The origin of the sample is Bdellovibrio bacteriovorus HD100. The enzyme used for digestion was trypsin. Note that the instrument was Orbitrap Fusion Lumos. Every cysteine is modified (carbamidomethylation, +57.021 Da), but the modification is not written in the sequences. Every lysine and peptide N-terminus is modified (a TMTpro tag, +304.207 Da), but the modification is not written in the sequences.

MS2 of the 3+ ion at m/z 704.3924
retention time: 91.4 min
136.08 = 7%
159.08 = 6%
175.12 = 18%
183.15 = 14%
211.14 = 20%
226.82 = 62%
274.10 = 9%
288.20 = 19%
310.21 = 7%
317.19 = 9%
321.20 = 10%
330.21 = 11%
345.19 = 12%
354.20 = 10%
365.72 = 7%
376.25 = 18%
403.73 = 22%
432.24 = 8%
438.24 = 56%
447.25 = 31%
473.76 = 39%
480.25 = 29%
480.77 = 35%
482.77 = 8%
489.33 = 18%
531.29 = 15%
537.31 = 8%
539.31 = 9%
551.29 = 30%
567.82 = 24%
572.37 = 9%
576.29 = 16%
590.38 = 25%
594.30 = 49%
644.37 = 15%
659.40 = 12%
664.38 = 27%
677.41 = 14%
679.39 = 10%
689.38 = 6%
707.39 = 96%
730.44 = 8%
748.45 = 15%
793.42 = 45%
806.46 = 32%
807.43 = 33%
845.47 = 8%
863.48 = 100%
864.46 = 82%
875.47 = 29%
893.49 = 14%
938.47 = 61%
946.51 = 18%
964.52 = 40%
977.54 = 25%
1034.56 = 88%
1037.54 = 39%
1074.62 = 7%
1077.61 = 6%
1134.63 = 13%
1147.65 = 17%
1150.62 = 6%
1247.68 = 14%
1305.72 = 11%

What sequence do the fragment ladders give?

The precursor, m/z 704.3924 with charge state 3+, has neutral mass 2110.155 Da.

Starting from water plus a proton (19.018), the y series reads from the C-terminus:
y1 175.12: +156.10 = R
y3 317.19: +142.07 = a mass that would fit A + A
y4 480.25: +163.06 = Y
y5 551.29: +71.04 = A
y6 664.38: +113.09 = L/I
y7 793.42: +129.04 = E
y8 864.46: +71.04 = A
y9 977.54: +113.08 = L/I
y10 1034.56: +57.02 = G
y11 1147.65: +113.09 = L/I
y13 1305.72: +158.07 = tentatively A + S, or G + T, order unknown
Mass difference, last y ion to MH+: 805.44 = unidentified residues

b series, N-terminal residue first, counted from a proton (1.007):
b ion 594.30: +593.29 = tentatively C(+57.02) + E, after taking off the terminal +304.21, order unknown
b ion 707.39: +113.09 = L/I
b ion 806.46: +99.07 = V
b ion 893.49: +87.03 = S
b ion 964.52: +71.03 = A
b ion 1077.61: +113.09 = L/I
b ion 1134.63: +57.02 = G

What the steps support is <593.29>LVSALGLAELAY<142.07>R; they leave the rest open. L = Leu or Ile.

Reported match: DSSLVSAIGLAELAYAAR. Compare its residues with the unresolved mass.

The gap of 593.29 is [TMTpro]-DSS, calculated 593.298.
The gap of 142.07 is AA, calculated 142.074.
Total: 2110.159 Da calculated, 2110.155 Da from the precursor.

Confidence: 0.99
Explained peaks: 175.12 y1 | 317.19 y3 | 480.25 y4 | 551.29 y5 | 664.38 y6 | 793.42 y7 | 864.46 y8 | 977.54 y9 | 1034.56 y10 | 1147.65 y11 | 1305.72 y13 | 594.30 b3 | 707.39 b4 | 806.46 b5 | 893.49 b6 | 964.52 b7 | 1077.61 b8 | 1134.63 b9 | 576.29 b3-H2O | 689.38 b4-H2O | 875.47 b6-H2O | 946.51 b7-H2O | 679.39 a4 | 159.08 internal SA | 136.08 imm Y